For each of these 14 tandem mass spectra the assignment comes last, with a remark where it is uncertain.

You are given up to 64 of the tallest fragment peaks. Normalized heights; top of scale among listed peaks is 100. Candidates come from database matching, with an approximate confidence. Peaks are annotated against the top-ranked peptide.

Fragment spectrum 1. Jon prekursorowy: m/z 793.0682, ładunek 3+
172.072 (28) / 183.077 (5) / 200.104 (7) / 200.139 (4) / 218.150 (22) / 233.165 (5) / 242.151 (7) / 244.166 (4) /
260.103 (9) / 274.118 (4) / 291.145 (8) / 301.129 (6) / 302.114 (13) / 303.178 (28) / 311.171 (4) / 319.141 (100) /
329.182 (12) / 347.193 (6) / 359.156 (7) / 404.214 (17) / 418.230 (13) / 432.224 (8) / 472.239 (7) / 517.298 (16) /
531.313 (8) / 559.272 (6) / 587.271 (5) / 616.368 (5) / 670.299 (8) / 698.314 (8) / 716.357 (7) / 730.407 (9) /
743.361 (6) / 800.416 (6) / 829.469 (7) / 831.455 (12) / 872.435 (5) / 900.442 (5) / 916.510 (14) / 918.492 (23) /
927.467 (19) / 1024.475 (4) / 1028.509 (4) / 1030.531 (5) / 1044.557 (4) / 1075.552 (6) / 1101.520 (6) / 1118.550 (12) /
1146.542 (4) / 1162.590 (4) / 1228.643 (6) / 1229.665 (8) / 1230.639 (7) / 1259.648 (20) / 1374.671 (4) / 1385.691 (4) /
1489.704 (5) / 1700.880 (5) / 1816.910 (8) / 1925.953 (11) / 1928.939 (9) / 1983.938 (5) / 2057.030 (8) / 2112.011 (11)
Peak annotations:
218.150: y2
347.193: y3
418.230: y4
531.313: y5
829.469: y8
916.510: y9
1044.557: y10
1259.648: y12
1374.671: y13
1489.704: y14
172.072: b2
319.141: b3
432.224: b4
1118.550: b10
200.139: y2-H2O
329.182: y3-H2O
1928.939: y18-NH3
301.129: b3-H2O
302.114: b3-NH3
743.361: b7-NH3
1101.520: b10-NH3
291.145: a3
242.151: internal-IQ
359.156: internal-KDD
472.239: internal-LKDD
Assignment: NGFIQSLKDDQSQSANLLAEAK
Confidence in the match: favoured, 75%
Other candidates: something else (outside chance, 25%)

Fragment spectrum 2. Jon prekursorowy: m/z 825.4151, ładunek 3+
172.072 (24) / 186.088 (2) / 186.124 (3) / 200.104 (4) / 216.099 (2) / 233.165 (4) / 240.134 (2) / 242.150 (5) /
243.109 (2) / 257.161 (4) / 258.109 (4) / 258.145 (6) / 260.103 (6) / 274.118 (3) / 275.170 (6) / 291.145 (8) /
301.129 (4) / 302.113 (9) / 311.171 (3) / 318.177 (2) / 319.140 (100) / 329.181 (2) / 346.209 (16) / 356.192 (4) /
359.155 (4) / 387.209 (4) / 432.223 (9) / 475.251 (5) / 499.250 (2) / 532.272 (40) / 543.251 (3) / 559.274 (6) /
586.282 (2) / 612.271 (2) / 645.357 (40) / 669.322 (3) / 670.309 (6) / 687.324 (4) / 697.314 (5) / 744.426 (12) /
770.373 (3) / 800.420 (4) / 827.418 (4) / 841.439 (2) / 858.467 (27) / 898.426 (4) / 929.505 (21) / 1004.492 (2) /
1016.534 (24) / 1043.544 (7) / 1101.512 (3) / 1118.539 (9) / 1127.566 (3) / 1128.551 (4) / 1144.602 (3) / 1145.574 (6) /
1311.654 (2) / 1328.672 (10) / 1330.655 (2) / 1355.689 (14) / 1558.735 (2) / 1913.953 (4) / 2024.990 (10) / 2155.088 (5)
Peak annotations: -
Assignment: unassigned

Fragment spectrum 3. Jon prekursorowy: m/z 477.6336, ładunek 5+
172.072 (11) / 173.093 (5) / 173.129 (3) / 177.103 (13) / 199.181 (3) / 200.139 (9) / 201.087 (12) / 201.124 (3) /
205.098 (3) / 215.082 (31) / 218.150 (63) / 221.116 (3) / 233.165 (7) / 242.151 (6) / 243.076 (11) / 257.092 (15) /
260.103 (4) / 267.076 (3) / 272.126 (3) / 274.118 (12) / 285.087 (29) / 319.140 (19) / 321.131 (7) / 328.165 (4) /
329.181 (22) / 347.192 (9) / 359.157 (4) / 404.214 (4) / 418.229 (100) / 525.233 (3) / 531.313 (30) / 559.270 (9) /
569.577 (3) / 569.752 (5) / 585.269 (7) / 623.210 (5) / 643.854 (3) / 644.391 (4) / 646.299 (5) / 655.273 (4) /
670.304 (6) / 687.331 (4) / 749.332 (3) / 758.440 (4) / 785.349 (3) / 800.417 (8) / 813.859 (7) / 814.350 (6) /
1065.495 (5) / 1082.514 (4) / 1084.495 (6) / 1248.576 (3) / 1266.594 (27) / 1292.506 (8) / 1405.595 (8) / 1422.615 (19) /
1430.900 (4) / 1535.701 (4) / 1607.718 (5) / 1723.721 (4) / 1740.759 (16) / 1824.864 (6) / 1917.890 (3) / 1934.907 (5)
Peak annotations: -
Assignment: unknown

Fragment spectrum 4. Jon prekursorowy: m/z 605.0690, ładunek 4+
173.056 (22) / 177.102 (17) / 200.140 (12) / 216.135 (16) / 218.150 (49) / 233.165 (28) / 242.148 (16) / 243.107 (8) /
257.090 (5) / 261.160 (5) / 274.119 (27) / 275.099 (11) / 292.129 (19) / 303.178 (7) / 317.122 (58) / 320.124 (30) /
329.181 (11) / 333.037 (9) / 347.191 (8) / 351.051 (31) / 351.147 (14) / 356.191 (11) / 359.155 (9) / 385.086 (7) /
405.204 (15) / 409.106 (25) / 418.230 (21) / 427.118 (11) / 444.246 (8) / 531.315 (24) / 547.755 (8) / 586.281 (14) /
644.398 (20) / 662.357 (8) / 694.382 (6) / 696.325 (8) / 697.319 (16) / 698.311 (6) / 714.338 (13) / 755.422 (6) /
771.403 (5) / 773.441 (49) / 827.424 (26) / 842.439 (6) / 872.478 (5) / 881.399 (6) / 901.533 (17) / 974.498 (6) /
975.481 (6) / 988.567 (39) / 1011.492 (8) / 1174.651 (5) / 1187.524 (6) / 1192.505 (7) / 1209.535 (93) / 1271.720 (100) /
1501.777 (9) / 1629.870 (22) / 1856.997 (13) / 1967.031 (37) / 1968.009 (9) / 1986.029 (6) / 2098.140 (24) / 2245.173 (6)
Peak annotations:
218.150: y2
347.191: y3
418.230: y4
531.315: y5
644.398: y6
773.441: y7
901.533: y8
988.567: y9
1271.720: y12
1501.777: y14
1629.870: y15
1986.029: y18
200.140: y2-H2O
329.181: y3-H2O
755.422: y7-H2O
1968.009: y18-H2O
359.155: internal-KDD
444.246: internal-VSKE
Assignment: NGFIQS[Formyl]LKDDPSVSKEILAEAK
Confidence in the match: uncertain, 50%
Other candidates: [Formyl]-NGFIQSLKDDPSVSKEILAEAK (outside chance, 25%); NGFIQSLK[Formyl]DDPSVSKEILAEAK (outside chance, 5%); something else (outside chance, 20%)
Too few site-determining ions to place the modification firmly.

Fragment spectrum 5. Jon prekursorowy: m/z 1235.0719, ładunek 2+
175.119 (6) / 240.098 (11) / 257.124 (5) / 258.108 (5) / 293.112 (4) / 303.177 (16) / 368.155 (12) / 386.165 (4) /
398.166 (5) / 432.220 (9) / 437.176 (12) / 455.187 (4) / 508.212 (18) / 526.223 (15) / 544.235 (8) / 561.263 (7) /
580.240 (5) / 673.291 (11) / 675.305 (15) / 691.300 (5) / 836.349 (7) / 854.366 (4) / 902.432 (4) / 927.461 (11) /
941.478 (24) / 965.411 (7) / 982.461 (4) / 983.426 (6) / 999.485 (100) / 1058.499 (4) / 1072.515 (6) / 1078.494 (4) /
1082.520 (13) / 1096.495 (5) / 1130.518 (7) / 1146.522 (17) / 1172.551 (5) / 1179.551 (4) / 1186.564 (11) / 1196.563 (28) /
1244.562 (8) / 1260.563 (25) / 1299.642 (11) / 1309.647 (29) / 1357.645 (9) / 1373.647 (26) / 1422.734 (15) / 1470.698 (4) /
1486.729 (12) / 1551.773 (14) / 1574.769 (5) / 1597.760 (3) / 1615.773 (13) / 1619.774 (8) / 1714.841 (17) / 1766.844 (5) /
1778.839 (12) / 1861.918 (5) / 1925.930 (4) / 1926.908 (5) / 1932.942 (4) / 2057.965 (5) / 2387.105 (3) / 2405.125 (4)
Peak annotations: -
Assignment: no peptide assigned

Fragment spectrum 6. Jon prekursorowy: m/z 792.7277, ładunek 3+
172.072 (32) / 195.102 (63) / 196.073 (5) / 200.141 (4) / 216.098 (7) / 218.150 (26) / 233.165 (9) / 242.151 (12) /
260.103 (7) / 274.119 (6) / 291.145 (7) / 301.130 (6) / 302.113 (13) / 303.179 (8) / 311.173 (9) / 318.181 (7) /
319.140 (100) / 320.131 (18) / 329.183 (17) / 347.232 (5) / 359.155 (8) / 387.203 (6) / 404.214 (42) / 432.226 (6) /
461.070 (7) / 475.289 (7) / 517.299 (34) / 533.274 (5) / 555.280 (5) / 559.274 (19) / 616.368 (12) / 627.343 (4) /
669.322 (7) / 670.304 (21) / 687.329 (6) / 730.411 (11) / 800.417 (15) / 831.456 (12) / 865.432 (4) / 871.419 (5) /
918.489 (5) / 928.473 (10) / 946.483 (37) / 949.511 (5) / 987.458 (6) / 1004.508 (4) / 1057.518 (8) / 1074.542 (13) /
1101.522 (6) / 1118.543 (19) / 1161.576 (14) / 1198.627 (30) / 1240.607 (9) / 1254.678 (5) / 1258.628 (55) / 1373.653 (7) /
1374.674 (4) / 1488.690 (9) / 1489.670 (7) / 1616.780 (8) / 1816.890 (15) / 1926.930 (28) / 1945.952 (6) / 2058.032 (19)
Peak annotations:
218.150: y2
404.214: y4
517.299: y5
616.368: y6
730.411: y7
831.456: y8
946.483: y9
1074.542: y10
1161.576: y11
1258.628: y12
1373.653: y13
687.329: y13++
1488.690: y14
1616.780: y15
865.432: y16++
1816.890: y17
2058.032: y19
172.072: b2
319.140: b3
432.226: b4
1118.543: b10
200.141: y2-H2O
329.183: y3-H2O
928.473: y9-H2O
1057.518: y10-NH3
1240.607: y12-H2O
1926.930: y18-H2O
301.130: b3-H2O
302.113: b3-NH3
1101.522: b10-NH3
291.145: a3
216.098: internal-QS
242.151: internal-IQ
318.181: internal-GFI
359.155: internal-KDD
Assignment: NGFIQSLKDDPSQS[Formyl]TNVLGEAK
Confidence in the match: probable, 90%

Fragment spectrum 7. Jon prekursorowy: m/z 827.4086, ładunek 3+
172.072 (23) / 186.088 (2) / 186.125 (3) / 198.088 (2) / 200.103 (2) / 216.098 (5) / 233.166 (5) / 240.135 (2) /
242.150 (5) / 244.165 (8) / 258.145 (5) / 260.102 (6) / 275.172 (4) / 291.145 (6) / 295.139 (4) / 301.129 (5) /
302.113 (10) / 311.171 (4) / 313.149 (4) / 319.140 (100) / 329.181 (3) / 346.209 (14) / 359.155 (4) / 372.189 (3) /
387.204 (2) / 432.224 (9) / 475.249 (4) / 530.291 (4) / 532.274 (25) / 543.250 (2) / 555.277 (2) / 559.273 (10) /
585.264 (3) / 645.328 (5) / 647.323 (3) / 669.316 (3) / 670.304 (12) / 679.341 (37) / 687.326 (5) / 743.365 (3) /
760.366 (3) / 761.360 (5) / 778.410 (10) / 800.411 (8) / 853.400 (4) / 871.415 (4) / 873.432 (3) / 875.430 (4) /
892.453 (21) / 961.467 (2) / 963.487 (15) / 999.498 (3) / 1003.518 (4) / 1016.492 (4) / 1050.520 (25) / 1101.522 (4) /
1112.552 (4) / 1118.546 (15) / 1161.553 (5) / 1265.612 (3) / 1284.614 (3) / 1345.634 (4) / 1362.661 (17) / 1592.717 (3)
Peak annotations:
275.172: y2
346.209: y3
475.249: y4
532.274: y5
679.341: y6
778.410: y7
892.453: y8
963.487: y9
1050.520: y10
1265.612: y12
1362.661: y13
1592.717: y15
172.072: b2
319.140: b3
432.224: b4
1003.518: b9
1118.546: b10
258.145: y2-NH3
329.181: y3-NH3
875.430: y8-NH3
1161.553: y11-NH3
1345.634: y13-NH3
1016.492: y19-NH3++
301.129: b3-H2O
302.113: b3-NH3
743.365: b7-NH3
1101.522: b10-NH3
1284.614: b12-H2O
291.145: a3
186.088: internal-AN
198.088: internal-QS-H2O
200.103: internal-AQ
216.098: internal-QS
242.150: internal-IQ
295.139: internal-PSQ-H2O
313.149: internal-PSQ
359.155: internal-KDD
372.189: internal-SANV
585.264: internal-PSQSAN
Assignment: NGFIQSLKDDPSQSANVFGEAQK
Confidence in the match: favoured, 75%
Other candidates: something else (outside chance, 25%)

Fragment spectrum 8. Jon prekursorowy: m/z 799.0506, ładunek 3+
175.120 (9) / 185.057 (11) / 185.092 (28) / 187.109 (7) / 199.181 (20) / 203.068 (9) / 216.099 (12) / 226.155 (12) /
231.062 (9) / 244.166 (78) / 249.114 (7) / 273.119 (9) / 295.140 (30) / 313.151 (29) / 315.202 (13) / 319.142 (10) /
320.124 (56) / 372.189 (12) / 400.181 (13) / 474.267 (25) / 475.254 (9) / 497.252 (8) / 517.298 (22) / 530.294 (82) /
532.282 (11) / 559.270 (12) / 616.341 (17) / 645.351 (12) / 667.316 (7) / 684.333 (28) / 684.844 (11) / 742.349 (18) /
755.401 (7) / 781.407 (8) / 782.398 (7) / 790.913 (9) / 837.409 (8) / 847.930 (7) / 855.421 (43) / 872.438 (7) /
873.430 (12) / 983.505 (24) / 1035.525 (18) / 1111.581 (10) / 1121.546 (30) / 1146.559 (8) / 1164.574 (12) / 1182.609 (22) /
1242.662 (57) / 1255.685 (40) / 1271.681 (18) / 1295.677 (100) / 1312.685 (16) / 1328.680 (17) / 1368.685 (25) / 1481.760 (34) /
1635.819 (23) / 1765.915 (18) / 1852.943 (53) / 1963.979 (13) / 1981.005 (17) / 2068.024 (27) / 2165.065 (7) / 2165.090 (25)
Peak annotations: -
Assignment: not identified

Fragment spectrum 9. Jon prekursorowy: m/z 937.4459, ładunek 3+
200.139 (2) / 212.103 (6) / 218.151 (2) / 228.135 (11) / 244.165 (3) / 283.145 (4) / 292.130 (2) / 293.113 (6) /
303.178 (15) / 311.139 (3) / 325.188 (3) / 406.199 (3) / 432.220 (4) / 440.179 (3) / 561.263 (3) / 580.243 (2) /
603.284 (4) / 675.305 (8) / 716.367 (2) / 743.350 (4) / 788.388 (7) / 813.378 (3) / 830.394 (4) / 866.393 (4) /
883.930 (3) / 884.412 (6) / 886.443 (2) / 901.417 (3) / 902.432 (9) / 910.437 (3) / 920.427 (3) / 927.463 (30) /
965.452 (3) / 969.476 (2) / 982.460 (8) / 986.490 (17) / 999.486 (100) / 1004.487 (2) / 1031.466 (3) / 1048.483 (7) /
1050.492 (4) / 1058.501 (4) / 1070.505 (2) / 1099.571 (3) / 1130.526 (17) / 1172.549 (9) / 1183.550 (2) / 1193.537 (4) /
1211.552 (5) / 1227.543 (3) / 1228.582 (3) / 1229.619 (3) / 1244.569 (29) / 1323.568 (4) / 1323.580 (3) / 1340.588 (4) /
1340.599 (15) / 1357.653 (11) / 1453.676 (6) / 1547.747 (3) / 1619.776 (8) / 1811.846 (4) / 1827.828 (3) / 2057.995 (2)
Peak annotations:
303.178: y2
432.220: y3
561.263: y4
675.305: y5
788.388: y6
902.432: y7
999.486: y8
1130.526: y9
1244.569: y10
1357.653: y11
743.350: b6
901.417: b8
1048.483: b9
1211.552: b10
1340.588: b11
1453.676: b12
1811.846: b15
982.460: y8-NH3
1227.543: y10-NH3
1031.466: b9-NH3
1193.537: b10-H2O
1323.568: b11-NH3
1183.550: a10
200.139: internal-LN-CO
212.103: internal-PN
228.135: internal-LN
283.145: internal-FY-CO
293.113: internal-YE
311.139: internal-FY
325.188: internal-PNL
406.199: internal-YEI
440.179: internal-FYE
Assignment: FNKD[Dehydrated]QQSAFYEILNMPNLNEEQR
Confidence in the match: favoured, 75%
Other candidates: FNKDQQS[Dehydrated]AFYEILNMPNLNEEQR (outside chance, 10%); something else (outside chance, 15%)
Too few site-determining ions to place the modification firmly.

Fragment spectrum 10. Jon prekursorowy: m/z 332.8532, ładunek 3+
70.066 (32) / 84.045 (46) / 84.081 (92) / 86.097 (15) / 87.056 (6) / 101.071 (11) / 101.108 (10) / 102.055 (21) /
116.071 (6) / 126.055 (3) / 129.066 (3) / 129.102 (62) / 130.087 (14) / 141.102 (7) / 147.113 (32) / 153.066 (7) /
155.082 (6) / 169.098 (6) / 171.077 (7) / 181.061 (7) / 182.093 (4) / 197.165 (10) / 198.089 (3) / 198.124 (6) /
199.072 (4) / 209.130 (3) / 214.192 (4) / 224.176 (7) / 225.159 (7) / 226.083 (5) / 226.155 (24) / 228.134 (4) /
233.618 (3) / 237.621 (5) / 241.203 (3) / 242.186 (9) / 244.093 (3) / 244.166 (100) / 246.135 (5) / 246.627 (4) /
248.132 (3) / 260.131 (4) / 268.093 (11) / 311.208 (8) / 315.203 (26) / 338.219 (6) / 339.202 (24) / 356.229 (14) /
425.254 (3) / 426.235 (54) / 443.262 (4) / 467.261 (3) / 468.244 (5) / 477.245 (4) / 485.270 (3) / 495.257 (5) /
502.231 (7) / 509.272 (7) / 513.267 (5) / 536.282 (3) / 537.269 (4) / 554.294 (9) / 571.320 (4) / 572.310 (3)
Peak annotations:
147.113: y1
244.166: y2
315.203: y3
443.262: y4
242.186: b2
356.229: b3
485.270: b4
554.294: b5
129.102: y1-H2O
130.087: y1-NH3
226.155: y2-H2O
425.254: y4-H2O
426.235: y4-NH3
495.257: y5-NH3
248.132: y5-NH3++
224.176: b2-H2O
225.159: b2-NH3
338.219: b3-H2O
339.202: b3-NH3
467.261: b4-H2O
468.244: b4-NH3
536.282: b5-H2O
537.269: b5-NH3
101.108: a1
214.192: a2
141.102: internal-AP-CO
169.098: internal-AP
171.077: internal-ES[Dehydrated]-CO
181.061: internal-ES[Dehydrated]-H2O
198.089: internal-S[Dehydrated]Q
199.072: internal-ES[Dehydrated]
226.083: internal-NE-H2O
228.134: internal-LN
244.093: internal-NE
70.066: imm. P
84.045: imm. E-H2O
84.081: imm. K-NH3
86.097: imm. L/I
87.056: imm. N
101.071: imm. Q
102.055: imm. E
Assignment: KLNES[Dehydrated]QAPK
Confidence in the match: favoured, 80%
Other candidates: KLNE[Dehydrated]SQAPK (outside chance, 10%)
Too few site-determining ions to place the modification firmly.

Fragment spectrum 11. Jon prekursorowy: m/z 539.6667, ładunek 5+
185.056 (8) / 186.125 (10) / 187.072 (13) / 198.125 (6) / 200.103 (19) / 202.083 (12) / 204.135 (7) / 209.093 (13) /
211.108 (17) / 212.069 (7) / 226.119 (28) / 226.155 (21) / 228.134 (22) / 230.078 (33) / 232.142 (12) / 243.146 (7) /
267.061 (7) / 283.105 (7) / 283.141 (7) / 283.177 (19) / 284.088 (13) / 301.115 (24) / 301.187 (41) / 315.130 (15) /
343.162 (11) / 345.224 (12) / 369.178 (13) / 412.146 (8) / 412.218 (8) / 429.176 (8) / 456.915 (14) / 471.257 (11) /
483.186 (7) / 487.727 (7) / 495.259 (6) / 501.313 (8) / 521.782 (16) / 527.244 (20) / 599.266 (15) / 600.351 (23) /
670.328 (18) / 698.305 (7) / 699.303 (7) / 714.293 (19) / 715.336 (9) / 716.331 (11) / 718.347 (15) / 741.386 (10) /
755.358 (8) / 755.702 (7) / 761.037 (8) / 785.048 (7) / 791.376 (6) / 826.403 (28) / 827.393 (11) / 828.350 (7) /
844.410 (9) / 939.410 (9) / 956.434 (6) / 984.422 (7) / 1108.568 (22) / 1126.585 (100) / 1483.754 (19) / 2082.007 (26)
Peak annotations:
204.135: y2
301.187: y3
600.351: y6
844.410: y8
1126.585: y11
456.915: y13+++
1483.754: y14
495.259: y14+++
2082.007: y19
718.347: y20+++
761.037: y21+++
228.134: b2
343.162: b3
186.125: y2-H2O
283.177: y3-H2O
826.403: y8-H2O
827.393: y8-NH3
1108.568: y11-H2O
791.376: y15-NH3++
211.108: b2-NH3
187.072: internal-DA
200.103: internal-AQ
202.083: internal-ND-CO
226.155: internal-PK
230.078: internal-ND
243.146: internal-NK
301.115: internal-NDA
315.130: internal-DAQ
412.218: internal-PGKE
429.176: internal-NDAQ
527.244: internal-PGKED
599.266: internal-PKEED
714.293: internal-PKEEDN[Deamidated]
Assignment: LNDAQAPKEEDN[Deamidated]NKPGKEDGNKPGK
Confidence in the match: outside chance, 35%
Other candidates: LNDAQAPKEEDNN[Deamidated]KPGKEDGNKPGK (outside chance, 35%); LNDAQ[Deamidated]APKEEDNNKPGKEDGNKPGK (outside chance, 15%); LNDAQAPKEEDNNKPGKEDGNKPGK selected as M+1 (outside chance, 10%)

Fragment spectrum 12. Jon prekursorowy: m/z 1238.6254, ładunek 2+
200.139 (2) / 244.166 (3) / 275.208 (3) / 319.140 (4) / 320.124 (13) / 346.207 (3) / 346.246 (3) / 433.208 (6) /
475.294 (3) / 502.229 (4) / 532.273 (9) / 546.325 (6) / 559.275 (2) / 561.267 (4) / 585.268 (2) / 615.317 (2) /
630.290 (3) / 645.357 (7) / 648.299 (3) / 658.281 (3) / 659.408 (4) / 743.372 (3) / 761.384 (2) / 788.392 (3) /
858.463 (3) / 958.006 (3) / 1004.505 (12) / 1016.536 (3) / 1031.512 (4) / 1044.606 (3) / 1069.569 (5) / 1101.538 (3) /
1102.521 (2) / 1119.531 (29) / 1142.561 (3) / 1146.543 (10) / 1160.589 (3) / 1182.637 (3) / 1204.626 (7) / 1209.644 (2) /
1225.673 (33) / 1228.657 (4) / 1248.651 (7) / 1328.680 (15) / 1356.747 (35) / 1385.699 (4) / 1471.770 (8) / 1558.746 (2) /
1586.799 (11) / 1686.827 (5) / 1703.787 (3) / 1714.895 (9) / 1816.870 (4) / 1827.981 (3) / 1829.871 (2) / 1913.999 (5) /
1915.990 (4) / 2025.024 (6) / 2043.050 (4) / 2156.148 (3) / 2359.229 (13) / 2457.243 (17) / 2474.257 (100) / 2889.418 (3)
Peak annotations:
275.208: y2
346.246: y3
546.325: y5
659.408: y6
1044.606: y10
1356.747: y13
1471.770: y14
1586.799: y15
1714.895: y16
1827.981: y17
958.006: y18++
2156.148: y20
320.124: b3
433.208: b4
561.267: b5
648.299: b6
761.384: b7
1004.505: b9
1119.531: b10
1703.787: b16
1816.870: b17
1069.569: y20-H2O++
630.290: b6-H2O
743.372: b7-H2O
Assignment: N[Deamidated]GFIQSLKDDPSQSANLLAEAKK selected as M+1
Confidence in the match: probable, 90%

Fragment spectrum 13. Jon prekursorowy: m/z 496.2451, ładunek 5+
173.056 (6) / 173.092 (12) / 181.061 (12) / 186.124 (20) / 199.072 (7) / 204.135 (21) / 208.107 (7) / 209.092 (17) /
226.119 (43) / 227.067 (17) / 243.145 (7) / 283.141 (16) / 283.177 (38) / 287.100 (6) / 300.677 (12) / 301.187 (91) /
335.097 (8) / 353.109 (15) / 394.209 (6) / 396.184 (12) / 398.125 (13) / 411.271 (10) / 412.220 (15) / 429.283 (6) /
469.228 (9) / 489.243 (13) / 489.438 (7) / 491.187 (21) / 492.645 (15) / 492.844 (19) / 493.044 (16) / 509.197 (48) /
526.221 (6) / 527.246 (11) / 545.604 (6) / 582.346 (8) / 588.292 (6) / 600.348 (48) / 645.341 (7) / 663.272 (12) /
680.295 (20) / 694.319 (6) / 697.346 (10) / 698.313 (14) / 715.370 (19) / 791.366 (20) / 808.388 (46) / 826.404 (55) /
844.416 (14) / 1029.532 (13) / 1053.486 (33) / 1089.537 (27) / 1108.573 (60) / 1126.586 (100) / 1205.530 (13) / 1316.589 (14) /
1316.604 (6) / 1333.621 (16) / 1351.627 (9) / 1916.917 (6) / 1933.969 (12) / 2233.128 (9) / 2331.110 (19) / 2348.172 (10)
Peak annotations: -
Assignment: no reliable match

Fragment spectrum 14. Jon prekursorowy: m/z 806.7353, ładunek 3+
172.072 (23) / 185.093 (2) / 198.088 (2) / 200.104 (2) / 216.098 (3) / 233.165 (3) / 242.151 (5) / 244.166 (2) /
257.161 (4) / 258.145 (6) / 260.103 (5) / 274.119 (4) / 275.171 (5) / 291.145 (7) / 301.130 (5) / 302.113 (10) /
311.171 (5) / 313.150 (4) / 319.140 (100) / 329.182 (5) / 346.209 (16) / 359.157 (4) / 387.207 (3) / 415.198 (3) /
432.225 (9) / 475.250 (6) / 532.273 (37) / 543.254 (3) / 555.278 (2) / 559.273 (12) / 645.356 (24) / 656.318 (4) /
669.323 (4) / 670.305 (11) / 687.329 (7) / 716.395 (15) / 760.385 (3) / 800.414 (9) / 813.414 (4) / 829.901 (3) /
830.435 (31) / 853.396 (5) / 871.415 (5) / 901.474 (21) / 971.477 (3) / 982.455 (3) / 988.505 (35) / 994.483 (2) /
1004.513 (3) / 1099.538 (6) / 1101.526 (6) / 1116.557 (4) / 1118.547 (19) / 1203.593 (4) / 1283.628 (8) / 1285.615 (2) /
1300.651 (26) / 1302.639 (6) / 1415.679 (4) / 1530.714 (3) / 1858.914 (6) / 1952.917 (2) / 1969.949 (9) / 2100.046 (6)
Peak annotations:
275.171: y2
346.209: y3
475.250: y4
532.273: y5
645.356: y6
716.395: y7
830.435: y8
901.474: y9
988.505: y10
1116.557: y11
1203.593: y12
1300.651: y13
1415.679: y14
1530.714: y15
829.901: y16++
1858.914: y18
2100.046: y20
172.072: b2
319.140: b3
432.225: b4
1118.547: b10
1302.639: b12
257.161: y2-H2O
258.145: y2-NH3
329.182: y3-NH3
813.414: y8-NH3
971.477: y10-NH3
1099.538: y11-NH3
1283.628: y13-NH3
1969.949: y19-NH3
301.130: b3-H2O
302.113: b3-NH3
415.198: b4-NH3
543.254: b5-NH3
1101.526: b10-NH3
1285.615: b12-NH3
291.145: a3
185.093: internal-PS
198.088: internal-QS-H2O
200.104: internal-AQ
216.098: internal-QS
242.151: internal-IQ
313.150: internal-PSQ
359.157: internal-KDD
Assignment: NGFIQSLKDDPSQSANALGEAQK
Confidence in the match: favoured, 75%
Other candidates: something else (outside chance, 25%)

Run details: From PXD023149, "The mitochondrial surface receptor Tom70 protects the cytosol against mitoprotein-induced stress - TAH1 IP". Organism of origin: Saccharomyces cerevisiae. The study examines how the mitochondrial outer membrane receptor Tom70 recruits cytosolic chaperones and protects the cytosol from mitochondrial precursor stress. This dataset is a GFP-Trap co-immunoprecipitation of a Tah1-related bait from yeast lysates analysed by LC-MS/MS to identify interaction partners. Peptides were generated by digestion with trypsin. The instrument in this experiment was Q Exactive HF. The peak lists were processed by MaxQuant, which moves fragments of known charge to their 1+ m/z.